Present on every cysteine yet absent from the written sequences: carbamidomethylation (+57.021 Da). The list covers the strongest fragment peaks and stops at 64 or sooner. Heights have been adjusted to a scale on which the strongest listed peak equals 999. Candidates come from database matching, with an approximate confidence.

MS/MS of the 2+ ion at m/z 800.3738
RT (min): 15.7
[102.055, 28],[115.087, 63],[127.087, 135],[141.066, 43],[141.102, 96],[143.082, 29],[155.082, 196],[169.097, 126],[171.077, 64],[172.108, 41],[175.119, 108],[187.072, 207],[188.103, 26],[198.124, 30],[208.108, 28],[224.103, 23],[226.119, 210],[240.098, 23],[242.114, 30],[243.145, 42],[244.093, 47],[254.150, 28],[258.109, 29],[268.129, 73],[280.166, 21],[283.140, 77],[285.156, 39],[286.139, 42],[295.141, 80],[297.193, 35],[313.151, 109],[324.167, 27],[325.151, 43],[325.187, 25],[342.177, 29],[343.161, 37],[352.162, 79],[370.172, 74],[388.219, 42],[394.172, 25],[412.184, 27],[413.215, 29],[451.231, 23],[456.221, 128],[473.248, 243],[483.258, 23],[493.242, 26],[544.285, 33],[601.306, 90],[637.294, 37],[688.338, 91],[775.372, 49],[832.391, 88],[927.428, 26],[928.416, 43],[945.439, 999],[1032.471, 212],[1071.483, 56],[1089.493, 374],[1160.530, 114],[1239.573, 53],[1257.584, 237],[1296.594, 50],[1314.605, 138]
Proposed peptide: GEVGPAGSP[+15.9949]GSSGAP[+15.9949]GQR
Certainty: 75%
Measured neutral mass: 1598.733 Da
Annotated peaks:
- y1, 175.119
- y4, 473.248
- y5, 544.285
- y6, 601.306
- y7, 688.338
- y8, 775.372
- y9, 832.391
- y10, 945.439
- y11, 1032.471
- y12, 1089.493
- y13, 1160.530
- y14, 1257.584
- y15, 1314.605
- b2, 187.072
- b3, 286.139
- b4, 343.161
- y4-NH3, 456.221
- y10-H2O, 927.428
- y10-NH3, 928.416
- y12-H2O, 1071.483
- y14-H2O, 1239.573
- y15-H2O, 1296.594
- b3-H2O, 268.129
- b4-H2O, 325.151
- b6-H2O, 493.242
- b8-H2O, 637.294
- internal GP-CO, 127.087
- internal PA-CO, 141.102
- internal P[+15.9949]G-CO, 143.082
- internal GP, 155.082
- internal PA, 169.097
- internal P[+15.9949]G, 171.077
- internal GPA, 226.119
- internal GSP[+15.9949]-H2O, 240.098
- internal GAP[+15.9949], 242.114
- internal VGP, 254.150
- internal GSP[+15.9949], 258.109
- internal GPAG, 283.140
- internal PAGS, 313.151
- internal VGPA, 325.187
- internal AP[+15.9949]GQ, 370.172
- immonium E, 102.055

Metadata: Sample from Equus caballus. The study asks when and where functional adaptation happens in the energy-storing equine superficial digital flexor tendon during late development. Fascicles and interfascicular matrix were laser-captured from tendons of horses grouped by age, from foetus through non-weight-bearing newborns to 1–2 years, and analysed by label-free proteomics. Experimental condition: material: superficial digital flexor tendon fascicles; time: 1-2 years. The proteins had been digested by trypsin. The mass spectrometer used for acquisition was Q Exactive.